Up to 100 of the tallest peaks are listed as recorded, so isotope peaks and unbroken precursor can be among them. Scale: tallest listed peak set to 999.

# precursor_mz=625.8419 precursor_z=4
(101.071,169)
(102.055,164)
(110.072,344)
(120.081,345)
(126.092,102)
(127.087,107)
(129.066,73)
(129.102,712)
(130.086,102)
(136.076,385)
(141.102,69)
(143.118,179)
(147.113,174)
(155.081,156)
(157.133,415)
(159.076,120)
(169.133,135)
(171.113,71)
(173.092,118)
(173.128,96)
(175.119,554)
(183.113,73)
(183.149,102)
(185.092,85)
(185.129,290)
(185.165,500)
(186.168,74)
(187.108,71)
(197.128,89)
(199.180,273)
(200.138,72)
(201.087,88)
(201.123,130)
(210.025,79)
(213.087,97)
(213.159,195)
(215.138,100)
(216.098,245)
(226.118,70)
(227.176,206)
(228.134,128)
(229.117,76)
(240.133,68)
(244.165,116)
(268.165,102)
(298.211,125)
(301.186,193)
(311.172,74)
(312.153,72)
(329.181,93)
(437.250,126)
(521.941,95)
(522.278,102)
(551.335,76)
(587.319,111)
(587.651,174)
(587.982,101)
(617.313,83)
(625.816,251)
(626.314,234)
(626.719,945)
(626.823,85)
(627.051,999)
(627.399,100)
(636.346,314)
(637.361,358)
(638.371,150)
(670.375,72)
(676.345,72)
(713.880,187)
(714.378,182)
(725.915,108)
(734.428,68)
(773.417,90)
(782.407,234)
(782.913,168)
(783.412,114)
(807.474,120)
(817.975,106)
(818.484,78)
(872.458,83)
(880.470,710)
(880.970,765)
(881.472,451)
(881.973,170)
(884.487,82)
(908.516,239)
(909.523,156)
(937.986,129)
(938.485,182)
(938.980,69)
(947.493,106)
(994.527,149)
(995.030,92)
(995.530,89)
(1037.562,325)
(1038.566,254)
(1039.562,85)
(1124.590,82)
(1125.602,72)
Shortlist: {"IATGGIIDPVHSHRVPVDVAYQR": "firm, 99%"}
Modified residues: none | Theoretical neutral mass: 2499.3346 Da | Error: +1.5 ppm | Protein: Plectin (PLEC, Q15149) | Protein's organism: Homo sapiens | Precursor neutral mass: 2499.338 Da
Assigned peaks: y1 (175.119), y5 (636.346), y8 (947.493), y12^2+ (713.880), y13^2+ (782.407), y13^3+ (521.941), y15^2+ (880.470), y15^3+ (587.319), y16^2+ (937.986), y17^2+ (994.527), b2 (185.129), b3-H2O (268.165), a2 (157.133), int(TGG) (216.098), int(GGI) (228.134), int(DPV) (312.153), int(TGGI) (329.181), int(PVHSHR) (714.378), Q immonium (101.071), H immonium (110.072), Y immonium (136.076), y13^3+ M+1 (522.278), y15^3+ M+1 (587.651), y15^3+ M+2 (587.982), y13^2+ M+1 (782.913), y13^2+ M+2 (783.412), y15^2+ M+1 (880.970), y15^2+ M+2 (881.472), y15^2+ M+3 (881.973), y16^2+ M+1 (938.485), y16^2+ M+2 (938.980), y17^2+ M+1 (995.030), y17^2+ M+2 (995.530)

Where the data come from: Organism of origin: Homo sapiens. Sample details: material: peripheral blood mononuclear cells; treatment: inflammatory stimulation plus dexamethasone; extract: nuclear proteins; method: Q Exactive LC-MS/MS. Which fragmentation method? HCD.